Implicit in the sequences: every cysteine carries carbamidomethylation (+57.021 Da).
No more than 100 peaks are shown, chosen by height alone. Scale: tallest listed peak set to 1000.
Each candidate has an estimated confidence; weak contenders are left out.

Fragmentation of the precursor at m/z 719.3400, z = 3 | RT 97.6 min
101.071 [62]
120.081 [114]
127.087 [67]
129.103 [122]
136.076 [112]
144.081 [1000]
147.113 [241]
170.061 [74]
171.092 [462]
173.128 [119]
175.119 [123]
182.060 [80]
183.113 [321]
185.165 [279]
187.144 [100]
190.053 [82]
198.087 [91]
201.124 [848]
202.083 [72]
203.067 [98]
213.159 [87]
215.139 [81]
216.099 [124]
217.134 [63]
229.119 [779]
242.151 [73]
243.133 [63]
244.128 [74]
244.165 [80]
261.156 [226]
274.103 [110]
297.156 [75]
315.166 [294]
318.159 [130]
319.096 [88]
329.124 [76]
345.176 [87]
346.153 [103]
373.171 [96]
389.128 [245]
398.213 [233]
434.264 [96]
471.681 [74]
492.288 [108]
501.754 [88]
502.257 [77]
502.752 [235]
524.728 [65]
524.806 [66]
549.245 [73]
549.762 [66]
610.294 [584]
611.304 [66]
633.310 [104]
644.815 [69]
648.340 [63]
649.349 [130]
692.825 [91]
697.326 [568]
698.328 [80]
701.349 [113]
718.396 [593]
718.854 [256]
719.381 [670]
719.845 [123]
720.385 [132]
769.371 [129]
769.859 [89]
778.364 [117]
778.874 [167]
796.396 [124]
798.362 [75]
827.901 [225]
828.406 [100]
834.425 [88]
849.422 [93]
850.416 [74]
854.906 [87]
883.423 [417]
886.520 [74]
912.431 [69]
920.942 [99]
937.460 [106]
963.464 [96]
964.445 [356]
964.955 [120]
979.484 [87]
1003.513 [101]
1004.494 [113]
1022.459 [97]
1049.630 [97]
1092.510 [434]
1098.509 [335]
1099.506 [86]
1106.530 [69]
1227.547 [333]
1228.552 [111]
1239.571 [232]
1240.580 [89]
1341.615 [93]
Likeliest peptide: LDSDAVNTIESQSVSPDHNK (confident)
Modified residues: none | Elemental formula: C88H142N26O37 | Calculated monoisotopic mass: 2155.0029 Da | Intensity explained: 47% | Bonds covered: 13 of 19 | Protein: tRNA dimethylallyltransferase (TRIT1, Q9H3H1) | Position in protein: 429-448 | Protein's organism: Homo sapiens
Ion assignments: 101.07 is Q immonium | 129.10 is y1-H2O | 147.11 is y1 | 187.14 is int TI-CO | 198.09 is int NT-H2O | 201.12 is a2 | 203.07 is int DS | 215.14 is int TI | 216.10 is int NT | 229.12 is b2 | 243.13 is int IE | 244.13 is y2-NH3 | 261.16 is y2 | 274.10 is int SDA | 297.16 is int VNT-H2O | 315.17 is int VNT | 373.17 is int SDAV | 389.13 is int DSDA | 398.21 is y3 | 549.76 is y10++ | 610.29 is y5 | 697.33 is y6 | 698.33 is y6 isotope | 769.37 is y14-H2O++ | 769.86 is y14-NH3++ | 778.36 is y14++ | 796.40 is y7 | 798.36 is b8-H2O | 827.90 is y15++ | 828.41 is y15++ isotope | 854.91 is y16-NH3++ | 883.42 is y8 | 912.43 is b9-NH3 | 920.94 is y17++ | 964.45 is y18++ | 964.96 is y18++ isotope | 1098.51 is y10 | 1099.51 is y10 isotope | 1227.55 is y11 | 1228.55 is y11 isotope

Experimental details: The sample was sourced from Homo sapiens. Sample details: material: colorectal tissue, microdissected cells (FFPE); clinical group: adenoma. enzyme=trypsin. Precursor fragmentation: HCD.